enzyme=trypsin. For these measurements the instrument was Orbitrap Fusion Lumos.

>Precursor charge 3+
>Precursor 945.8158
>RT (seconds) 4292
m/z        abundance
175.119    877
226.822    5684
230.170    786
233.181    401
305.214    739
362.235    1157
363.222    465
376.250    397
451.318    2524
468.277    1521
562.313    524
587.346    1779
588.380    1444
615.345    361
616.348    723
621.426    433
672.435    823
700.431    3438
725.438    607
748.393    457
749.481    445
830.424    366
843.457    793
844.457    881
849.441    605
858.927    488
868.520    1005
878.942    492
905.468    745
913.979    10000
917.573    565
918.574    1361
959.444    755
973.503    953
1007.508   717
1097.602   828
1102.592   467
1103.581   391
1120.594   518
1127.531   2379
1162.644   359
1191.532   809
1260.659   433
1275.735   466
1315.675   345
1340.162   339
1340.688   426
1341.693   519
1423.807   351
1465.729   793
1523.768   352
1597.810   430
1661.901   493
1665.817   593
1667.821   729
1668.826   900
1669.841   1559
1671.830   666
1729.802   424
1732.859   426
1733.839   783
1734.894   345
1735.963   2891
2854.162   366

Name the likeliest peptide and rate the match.
(+304.21)-AGEWTASIGPDWYGTDVHHK(+304.21) 0.99

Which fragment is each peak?
cleaved tag (305.214), y3^2+ (363.222), b1 (376.250), y1 (451.318), b3 (562.313), y2 (588.380), y3 (725.438), b4 (748.393), b5 (849.441), b7 (1007.508), y7 (1097.602), b8-18 (1102.592), b8 (1120.594), y8 (1260.659)
Likely also present: (+304.21)-YFIDEPAGAAVK(+304.21) (2+), giving b2 (615.345), y3 (621.426), y5 (749.481), b4 (843.457), y7 (917.573)